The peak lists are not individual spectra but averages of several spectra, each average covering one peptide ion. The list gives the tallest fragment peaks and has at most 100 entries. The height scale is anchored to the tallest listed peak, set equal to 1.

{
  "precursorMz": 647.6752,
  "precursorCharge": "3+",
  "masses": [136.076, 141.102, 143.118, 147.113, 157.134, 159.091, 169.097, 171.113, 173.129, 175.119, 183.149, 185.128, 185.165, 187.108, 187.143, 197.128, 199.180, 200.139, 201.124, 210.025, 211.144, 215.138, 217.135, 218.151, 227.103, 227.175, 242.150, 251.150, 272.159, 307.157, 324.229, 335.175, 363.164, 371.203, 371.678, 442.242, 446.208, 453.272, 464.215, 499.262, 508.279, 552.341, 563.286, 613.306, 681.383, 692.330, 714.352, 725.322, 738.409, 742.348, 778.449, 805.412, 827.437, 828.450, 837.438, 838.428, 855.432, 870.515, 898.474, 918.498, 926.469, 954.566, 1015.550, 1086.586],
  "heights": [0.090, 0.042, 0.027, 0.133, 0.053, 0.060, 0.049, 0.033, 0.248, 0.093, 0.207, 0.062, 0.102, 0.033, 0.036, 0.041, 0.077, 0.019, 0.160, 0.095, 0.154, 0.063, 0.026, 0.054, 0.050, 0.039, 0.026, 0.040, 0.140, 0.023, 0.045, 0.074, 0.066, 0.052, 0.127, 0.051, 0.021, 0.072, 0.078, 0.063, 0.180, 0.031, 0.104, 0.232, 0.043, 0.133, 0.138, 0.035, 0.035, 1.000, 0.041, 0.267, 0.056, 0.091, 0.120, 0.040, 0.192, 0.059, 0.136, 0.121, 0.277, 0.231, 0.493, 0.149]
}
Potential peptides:
1. RVDAGNEIAPLLEVEGMK - 0.99
Modifications: none | Monoisotopic mass: 1940.0037 Da | Order not shown by the fragments: R1-D3, G16-M17
Ion assignments: 742.348: b7, 1015.550: y9, 926.469: b9, 805.412: y7, 613.306: b6, 183.149: internal-PL-CO, 855.432: b8, 508.279: y9²⁺, 211.144: internal-PL, 1086.586: y10, 714.352: a7, 898.474: a9, 692.330: y6, 147.113: y1, 371.678: b7²⁺, 918.498: y8, 563.286: y5, 464.215: y4, 199.180: internal-LL-CO, 335.175: y3, 453.272: internal-PLLE, 363.164: b7-NH3²⁺, 499.262: b5, 185.128: internal-IA, 827.437: a8, 157.134: internal-IA-CO, 371.203: b3, 442.242: b4, 169.097: internal-AP, 324.229: internal-PLL, 681.383: internal-PLLEVE, 141.102: internal-AP-CO, 227.175: internal-LL, 725.322: b7-NH3, 552.341: internal-PLLEV, 307.157: b6²⁺, 446.208: y4-H2O

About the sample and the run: Species of origin: Escherichia coli. Frag. method: HCD.